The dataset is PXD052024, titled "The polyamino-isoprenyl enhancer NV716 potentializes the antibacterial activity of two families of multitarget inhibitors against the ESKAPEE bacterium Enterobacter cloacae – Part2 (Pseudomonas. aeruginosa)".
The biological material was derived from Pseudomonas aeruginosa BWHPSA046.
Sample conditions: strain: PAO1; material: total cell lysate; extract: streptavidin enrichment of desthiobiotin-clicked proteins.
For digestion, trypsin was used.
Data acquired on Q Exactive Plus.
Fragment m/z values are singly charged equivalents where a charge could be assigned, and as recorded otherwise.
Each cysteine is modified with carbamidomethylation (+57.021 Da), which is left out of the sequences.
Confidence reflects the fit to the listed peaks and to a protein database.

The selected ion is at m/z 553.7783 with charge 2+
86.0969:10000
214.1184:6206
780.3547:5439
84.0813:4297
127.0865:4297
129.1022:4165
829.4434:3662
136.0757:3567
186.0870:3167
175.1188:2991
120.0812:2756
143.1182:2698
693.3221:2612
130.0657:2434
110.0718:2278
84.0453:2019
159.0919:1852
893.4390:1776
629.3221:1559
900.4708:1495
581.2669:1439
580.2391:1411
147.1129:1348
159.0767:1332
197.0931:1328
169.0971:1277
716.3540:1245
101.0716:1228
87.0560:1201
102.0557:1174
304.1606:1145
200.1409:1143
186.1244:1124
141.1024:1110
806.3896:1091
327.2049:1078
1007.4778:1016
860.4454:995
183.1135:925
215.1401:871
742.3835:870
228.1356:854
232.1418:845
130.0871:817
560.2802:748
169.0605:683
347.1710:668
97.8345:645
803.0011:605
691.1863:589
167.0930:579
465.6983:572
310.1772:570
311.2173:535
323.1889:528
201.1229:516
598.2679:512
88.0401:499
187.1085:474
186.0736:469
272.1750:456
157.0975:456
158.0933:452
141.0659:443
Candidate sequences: {"VNLSLM(ox)EER": "99%"}
Chemical formula: C45H79N13O17S; Monoisotopic mass: 1105.5438 Da; Precursor error: -1.5 ppm; Backbone bonds with an ion: 7 of 8; Taxon: Pseudomonas aeruginosa; Neutral mass: 1105.542 Da; Stretches of unproven order: M6-E7
Fragment matches: 84.0453 immonium E-H2O, 86.0969 immonium L/I, 87.0560 immonium N, 102.0557 immonium E, 158.0933 y1-NH3, 175.1188 y1, 186.1244 a2, 197.0931 b2-NH3, 214.1184 b2, 304.1606 y2, 310.1772 b3-NH3, 327.2049 b3, 580.2391 y4, 629.3221 y5-CH4SO, 693.3221 y5, 716.3540 y6-CH4SO, 780.3547 y6, 829.4434 y7-CH4SO, 893.4390 y7, 1007.4778 y8